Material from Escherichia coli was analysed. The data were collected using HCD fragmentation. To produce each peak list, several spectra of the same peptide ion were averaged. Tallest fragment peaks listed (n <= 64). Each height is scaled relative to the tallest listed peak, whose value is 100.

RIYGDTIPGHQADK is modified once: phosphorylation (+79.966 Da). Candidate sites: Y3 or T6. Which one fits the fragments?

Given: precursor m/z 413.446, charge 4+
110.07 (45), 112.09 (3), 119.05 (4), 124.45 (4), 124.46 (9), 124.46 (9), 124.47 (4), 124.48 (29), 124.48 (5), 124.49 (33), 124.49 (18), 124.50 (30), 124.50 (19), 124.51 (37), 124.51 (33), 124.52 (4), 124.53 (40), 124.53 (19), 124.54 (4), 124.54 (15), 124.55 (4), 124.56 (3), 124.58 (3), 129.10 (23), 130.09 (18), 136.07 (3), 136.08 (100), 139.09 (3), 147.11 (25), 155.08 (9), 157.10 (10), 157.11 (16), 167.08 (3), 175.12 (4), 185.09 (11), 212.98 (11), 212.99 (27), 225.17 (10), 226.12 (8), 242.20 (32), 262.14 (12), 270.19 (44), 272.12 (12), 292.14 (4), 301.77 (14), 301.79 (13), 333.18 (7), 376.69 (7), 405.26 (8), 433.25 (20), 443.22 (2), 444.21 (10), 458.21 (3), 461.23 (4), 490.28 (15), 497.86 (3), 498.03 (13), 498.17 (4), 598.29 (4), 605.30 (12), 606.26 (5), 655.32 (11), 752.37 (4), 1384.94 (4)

The site is T6, and the peptide is written RIYGDT(ph)IPGHQADK. b3 at 433.25, b4 at 490.28 and b5 at 605.30 can be explained by T6 but not by Y3.

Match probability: 99%
Interpreted peaks: 147.11 -> y1 | 262.14 -> y2 | 333.18 -> y3 | 461.23 -> y4 | 598.29 -> y5 | 655.32 -> y6 | 752.37 -> y7 | 376.69 -> y7^2 | 270.19 -> b2 | 433.25 -> b3 | 490.28 -> b4 | 605.30 -> b5 | 129.10 -> y1-H2O | 130.09 -> y1-NH3 | 443.22 -> y4-H2O | 444.21 -> y4-NH3 | 242.20 -> a2 | 405.26 -> a3 | 155.08 -> PG internal | 292.14 -> PGH internal | 606.26 -> PGHQAD internal | 110.07 -> immonium H | 112.09 -> immonium R-NH3 | 136.08 -> immonium Y